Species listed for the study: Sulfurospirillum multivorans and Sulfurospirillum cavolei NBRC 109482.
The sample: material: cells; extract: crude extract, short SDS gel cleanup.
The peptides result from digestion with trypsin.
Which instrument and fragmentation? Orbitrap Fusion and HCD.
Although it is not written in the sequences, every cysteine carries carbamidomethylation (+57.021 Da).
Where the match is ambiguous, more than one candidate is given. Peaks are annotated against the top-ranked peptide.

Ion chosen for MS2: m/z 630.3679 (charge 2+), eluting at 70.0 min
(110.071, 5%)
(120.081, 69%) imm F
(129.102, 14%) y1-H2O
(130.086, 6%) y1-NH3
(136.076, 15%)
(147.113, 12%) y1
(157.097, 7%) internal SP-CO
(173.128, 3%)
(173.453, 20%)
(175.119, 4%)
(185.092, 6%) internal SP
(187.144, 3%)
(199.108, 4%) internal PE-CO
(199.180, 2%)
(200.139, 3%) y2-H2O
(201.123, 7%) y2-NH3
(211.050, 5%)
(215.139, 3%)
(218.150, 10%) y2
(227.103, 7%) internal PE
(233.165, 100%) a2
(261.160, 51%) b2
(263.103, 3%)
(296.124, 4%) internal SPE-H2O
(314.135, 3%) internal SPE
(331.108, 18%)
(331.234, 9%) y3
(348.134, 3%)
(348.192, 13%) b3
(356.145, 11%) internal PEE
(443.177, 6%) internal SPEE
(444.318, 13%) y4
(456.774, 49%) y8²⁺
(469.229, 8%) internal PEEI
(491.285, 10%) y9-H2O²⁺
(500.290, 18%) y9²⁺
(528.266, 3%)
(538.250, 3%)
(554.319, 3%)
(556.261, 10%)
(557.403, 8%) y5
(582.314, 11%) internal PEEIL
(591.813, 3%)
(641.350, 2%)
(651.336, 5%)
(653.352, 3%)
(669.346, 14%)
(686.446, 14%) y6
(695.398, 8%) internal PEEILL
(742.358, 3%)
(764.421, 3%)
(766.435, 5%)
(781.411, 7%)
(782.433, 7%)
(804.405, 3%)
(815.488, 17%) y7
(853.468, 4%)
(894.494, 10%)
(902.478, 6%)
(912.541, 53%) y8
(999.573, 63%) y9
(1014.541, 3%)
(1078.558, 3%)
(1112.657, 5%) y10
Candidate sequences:
  FLSPEEILLAK | 0.99
Molecular formula: C60H98N12O17
Theoretical neutral mass: 1258.7173 Da
Explained intensity: 77%
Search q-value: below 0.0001
Source protein: Holo-[acyl-carrier-protein] synthase (acpS, A0AA86AKW6)
Location: 27-37
Taxon: Sulfurospirillum multivorans